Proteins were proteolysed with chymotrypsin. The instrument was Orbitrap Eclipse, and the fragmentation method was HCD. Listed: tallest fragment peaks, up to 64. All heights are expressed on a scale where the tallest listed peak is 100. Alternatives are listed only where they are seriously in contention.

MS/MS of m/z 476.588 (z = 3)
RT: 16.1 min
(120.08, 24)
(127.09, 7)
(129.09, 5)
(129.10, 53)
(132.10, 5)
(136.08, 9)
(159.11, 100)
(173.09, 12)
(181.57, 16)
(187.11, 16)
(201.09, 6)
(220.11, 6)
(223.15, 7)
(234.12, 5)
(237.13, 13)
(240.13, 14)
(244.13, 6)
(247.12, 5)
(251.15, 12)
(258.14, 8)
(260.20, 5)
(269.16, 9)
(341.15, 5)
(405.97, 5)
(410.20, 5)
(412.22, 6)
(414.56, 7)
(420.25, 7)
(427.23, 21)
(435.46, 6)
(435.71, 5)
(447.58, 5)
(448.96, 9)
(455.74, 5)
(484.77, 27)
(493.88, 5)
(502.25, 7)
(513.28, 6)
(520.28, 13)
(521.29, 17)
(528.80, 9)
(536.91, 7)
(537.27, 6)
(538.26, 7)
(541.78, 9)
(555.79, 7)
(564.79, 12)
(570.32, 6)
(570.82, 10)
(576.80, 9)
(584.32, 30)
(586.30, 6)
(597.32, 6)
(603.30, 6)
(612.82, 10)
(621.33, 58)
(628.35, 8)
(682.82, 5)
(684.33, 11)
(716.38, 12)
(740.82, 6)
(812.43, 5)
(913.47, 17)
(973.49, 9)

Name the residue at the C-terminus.
It is leucine or isoleucine (L/I).

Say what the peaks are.
y1 132.10, y2 269.16, y4 427.23, y6 684.33, y7 812.43, y8 913.47, y9^2 521.29, y11^2 621.33, y11^3 414.56, y12^3 447.58, b2 187.11, b3 258.14, y2-H2O 251.15, y5-NH3 538.26, y10-H2O^2 576.80, y11-NH3^2 612.82, b3-H2O 240.13, a2 159.11, internal AE-CO 173.09, internal AE 201.09

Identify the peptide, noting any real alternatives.
1. SVAEKTKEQASHL (prob. 0.99)